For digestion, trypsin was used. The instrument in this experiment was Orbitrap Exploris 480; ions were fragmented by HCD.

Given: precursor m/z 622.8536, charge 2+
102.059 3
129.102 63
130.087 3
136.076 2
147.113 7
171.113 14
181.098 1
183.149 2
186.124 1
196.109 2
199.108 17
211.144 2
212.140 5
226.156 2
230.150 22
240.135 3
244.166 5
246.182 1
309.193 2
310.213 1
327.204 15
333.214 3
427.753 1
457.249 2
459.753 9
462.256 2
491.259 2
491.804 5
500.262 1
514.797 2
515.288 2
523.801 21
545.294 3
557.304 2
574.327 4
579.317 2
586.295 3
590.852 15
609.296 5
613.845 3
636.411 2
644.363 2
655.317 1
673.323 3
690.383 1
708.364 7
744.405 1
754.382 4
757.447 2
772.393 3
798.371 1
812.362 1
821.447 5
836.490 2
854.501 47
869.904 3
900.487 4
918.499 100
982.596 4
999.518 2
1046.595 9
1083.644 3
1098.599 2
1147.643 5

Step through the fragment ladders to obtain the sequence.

A neutral mass of 1243.693 Da follows from the precursor at m/z 622.8536 with charge 2+.

y ladder, read from the C-terminal end, beginning with water plus a proton (19.018):
y1 147.113: +128.095 = K
y2 246.182: +99.069 = V
y3 333.214: +87.032 = S
y4 462.256: +129.042 = E
y5 609.296: +147.040 = M(+15.99)
y6 708.364: +99.068 = V
y7 821.447: +113.083 = L/I
y8 918.499: +97.052 = P
y9 1046.595: +128.096 = K
y10 1147.643: +101.048 = T
How far from the last y ion to MH+? 97.06 = P

b ladder from the N-terminus, baseline proton = 1.007:
b2 199.108: +198.101 = a gap consistent with P + T
b3 327.204: +128.096 = K
b(n) 636.411: +309.207 = a gap (residues unknown)
b(n) 999.518: +363.107 = a gap (residues unknown)
b(n) 1098.599: +99.081 = V
Delta mass, final b ion to full peptide (MH+ minus water): 128.09 = K

Matched peptide: PTKPLVM[+15.9949]ESVK. Calculated mass: 1243.685 Da. Caveat: nothing in these steps tells L from I.

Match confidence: firm, 99%
What each peak is: 129.10 = y1-H2O, 130.09 = y1-NH3, 147.11 = y1, 171.11 = a2, 181.10 = b2-H2O, 183.15 = PL-CO internal, 199.11 = b2, 211.14 = PL internal, 212.14 = TK-H2O internal, 226.16 = KP internal, 230.15 = TK internal, 246.18 = y2, 309.19 = b3-H2O, 310.21 = PLV internal, 327.20 = b3, 333.21 = y3, 427.75 = y8-CH4SO^2+, 457.25 = PLVM[+15.9949] internal, 459.75 = y8^2+, 462.26 = y4, 491.26 = b9-H2O^2+, 491.80 = y9-CH4SO^2+, 500.26 = b9^2+, 514.80 = y9-H2O^2+, 515.29 = y9-NH3^2+, 523.80 = y9^2+, 545.29 = y5-CH4SO, 574.33 = y10^2+, 586.30 = PLVM[+15.9949]E internal, 590.85 = prec-CH4SO^2+, 609.30 = y5, 613.85 = prec-H2O^2+, 636.41 = b6, 644.36 = y6-CH4SO, 673.32 = PLVM[+15.9949]ES internal, 708.36 = y6, 757.45 = y7-CH4SO, 821.45 = y7, 854.50 = y8-CH4SO, 900.49 = y8-H2O, 918.50 = y8, 982.60 = y9-CH4SO, 999.52 = b9, 1046.60 = y9, 1083.64 = y10-CH4SO, 1098.60 = b10, 1147.64 = y10